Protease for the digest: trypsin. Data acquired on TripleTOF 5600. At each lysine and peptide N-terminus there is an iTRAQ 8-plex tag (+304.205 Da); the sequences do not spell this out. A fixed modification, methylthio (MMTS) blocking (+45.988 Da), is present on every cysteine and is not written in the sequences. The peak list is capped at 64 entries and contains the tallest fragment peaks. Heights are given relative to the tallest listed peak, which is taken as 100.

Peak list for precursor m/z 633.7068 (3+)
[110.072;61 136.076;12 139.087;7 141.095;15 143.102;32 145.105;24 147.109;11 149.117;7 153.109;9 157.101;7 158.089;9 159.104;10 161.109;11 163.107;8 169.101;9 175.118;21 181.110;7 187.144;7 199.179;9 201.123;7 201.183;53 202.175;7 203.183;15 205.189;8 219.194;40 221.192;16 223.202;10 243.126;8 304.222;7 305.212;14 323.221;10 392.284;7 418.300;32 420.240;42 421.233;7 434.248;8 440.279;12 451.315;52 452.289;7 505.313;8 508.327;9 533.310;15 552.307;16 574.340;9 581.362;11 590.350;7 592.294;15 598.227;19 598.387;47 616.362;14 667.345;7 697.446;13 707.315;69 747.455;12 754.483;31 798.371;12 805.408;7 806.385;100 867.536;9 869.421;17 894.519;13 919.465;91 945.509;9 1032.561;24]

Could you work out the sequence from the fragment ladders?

The precursor's neutral mass is 1898.099 Da, given m/z 633.7068 and charge 3+.

With water plus a proton (19.018) as the starting point, the y ladder from the C-terminus reads:
y1 451.315: +432.297 = K(+304.21)
y2 598.387: +147.072 = F
y3 697.446: +99.059 = V
y4 754.483: +57.037 = G
Interval from the last y ion to the full peptide (MH+): 1144.62 = an unassigned stretch

b fragments, read from the N-terminus, starting with one proton (1.007):
b1 420.240: +419.233 = D with the terminal +304.21
b3 592.294: +172.054 = possibly D + G
b4 707.315: +115.021 = D
b5 806.385: +99.070 = V
b6 919.465: +113.080 = L/I
b7 1032.561: +113.096 = L/I

b 1032.561 plus y 754.483 differs from the neutral mass plus two protons by 113.07 = L/I

Putting the steps together: D(172.054 Da)DVLLLGVFK. This is not a full sequence. Mass does not tell L from I, so L stands for either.

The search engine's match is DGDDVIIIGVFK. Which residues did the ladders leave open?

172.054: GD, 172.048 by calculation
Whole peptide: calculated 1898.097 Da, measured 1898.099.

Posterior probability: 0.99
Ions assigned: y1+ = 451.315, y2+ = 598.387, y3+ = 697.446, y4+ = 754.483, b1+ = 420.240, b3+ = 592.294, b4+ = 707.315, b5+ = 806.385, b6+ = 919.465, b7+ = 1032.561, y2-NH3+ = 581.362, intact tag = 305.212